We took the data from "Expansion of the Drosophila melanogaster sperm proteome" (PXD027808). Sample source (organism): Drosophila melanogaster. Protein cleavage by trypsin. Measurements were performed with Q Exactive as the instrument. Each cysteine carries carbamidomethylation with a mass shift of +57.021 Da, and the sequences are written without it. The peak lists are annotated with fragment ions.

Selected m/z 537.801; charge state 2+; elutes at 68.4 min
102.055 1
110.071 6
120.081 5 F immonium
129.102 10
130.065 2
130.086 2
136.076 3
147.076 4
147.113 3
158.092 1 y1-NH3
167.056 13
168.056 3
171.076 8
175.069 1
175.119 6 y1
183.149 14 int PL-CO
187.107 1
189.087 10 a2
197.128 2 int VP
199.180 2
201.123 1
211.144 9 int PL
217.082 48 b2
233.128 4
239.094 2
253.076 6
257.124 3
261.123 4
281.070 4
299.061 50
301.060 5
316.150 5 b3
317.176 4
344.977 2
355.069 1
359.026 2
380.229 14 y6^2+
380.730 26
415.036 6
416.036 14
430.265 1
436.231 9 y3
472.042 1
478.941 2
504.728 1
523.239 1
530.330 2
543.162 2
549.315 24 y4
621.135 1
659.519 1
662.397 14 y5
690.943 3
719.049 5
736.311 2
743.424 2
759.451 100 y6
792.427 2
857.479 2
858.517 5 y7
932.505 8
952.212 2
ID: TDVPLINFR (very high)
Chemical formula: C49H79N13O14
Theoretical neutral mass: 1073.5869 Da
Share of listed intensity explained: 53%
Measured neutral mass: 1073.587 Da
Residues the ladder does not order: T1-D2, N7-F8